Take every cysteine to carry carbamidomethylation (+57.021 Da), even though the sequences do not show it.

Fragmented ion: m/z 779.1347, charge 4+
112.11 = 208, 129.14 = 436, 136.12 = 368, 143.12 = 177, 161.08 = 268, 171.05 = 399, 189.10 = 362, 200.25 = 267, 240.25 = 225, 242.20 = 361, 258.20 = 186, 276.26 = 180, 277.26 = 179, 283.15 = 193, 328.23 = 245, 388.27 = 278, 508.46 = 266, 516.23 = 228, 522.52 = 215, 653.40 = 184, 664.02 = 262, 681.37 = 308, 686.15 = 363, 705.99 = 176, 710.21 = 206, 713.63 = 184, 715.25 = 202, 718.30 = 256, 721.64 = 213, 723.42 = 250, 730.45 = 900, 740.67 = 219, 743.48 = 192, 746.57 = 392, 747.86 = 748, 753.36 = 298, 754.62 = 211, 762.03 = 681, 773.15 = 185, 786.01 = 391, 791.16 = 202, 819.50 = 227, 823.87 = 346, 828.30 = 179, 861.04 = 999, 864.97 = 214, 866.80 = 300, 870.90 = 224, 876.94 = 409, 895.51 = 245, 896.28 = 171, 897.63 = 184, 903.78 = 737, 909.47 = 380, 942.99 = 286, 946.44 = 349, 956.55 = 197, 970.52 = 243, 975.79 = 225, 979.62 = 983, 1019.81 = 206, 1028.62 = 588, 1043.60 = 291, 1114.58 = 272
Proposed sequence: STAQQELDGKPAS(ph)PTPVIVASHTANKEEK
Conf.: 0.95
Not ruled out: STAQQELDGKPASPT(ph)PVIVASHTANKEEK (confidence 0.05)
The peaks do not settle the modification site.
Modified residues: phosphorylation on S13
Formula: C129H214N37O50P
Error: +0.6 ppm
Share of listed intensity explained: 52%
Protein: Coatomer subunit beta' (COPB2, P35606)
Position in protein: 847-875
Organism: Homo sapiens
Precursor neutral mass: 3112.510 Da
Order not fixed by the main ion series: S1-T2, A3-Q4, L7-K10, P11-S13, P14-T15, I18-V19, A24-E27, E28-K29
Peak identities (best match): y(1)-H2O (129.14) | a(2) (161.08) | b(2)-H2O (171.05) | b(2) (189.10) | b(3)-H2O (242.20) | y(2)-H2O (258.20) | y(2) (276.26) | b(4) (388.27) | y(14)+++ (508.46) | b(5) (516.23) | y(9)++ (522.52) | y(12)++ (664.02) | y(19)+++ (686.15) | y(13)++ (713.63) | y(6) (718.30) | y(21)+++ or b(15)-H3PO4++ (747.86) | y(14)++ (762.03) | y(7) (819.50) | y(23)+++ (823.87) | y(16)++ (861.04) | y(24)+++ (866.80) | y(17)-H3PO4++ (895.51) | y(25)+++ (909.47) | y(8) (956.55) | y(19)-H3PO4++ or y(18)++ (979.62) | y(19)++ (1028.62) | y(9) (1043.60) | y(10) (1114.58)

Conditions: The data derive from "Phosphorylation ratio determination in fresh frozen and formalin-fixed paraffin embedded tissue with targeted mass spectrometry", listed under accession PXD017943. Material from Homo sapiens was analysed. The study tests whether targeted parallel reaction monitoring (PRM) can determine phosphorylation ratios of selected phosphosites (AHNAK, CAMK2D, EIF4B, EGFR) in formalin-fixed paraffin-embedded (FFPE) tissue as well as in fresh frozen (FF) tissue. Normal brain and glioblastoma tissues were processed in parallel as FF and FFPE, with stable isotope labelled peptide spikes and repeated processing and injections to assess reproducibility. Experimental condition: material: formalin-fixed paraffin-embedded brain tissue; clinical group: glioblastoma multiforme. Acquisition was done on Orbitrap Fusion Lumos. The fragment scans are low resolution (about ±0.5 m/z).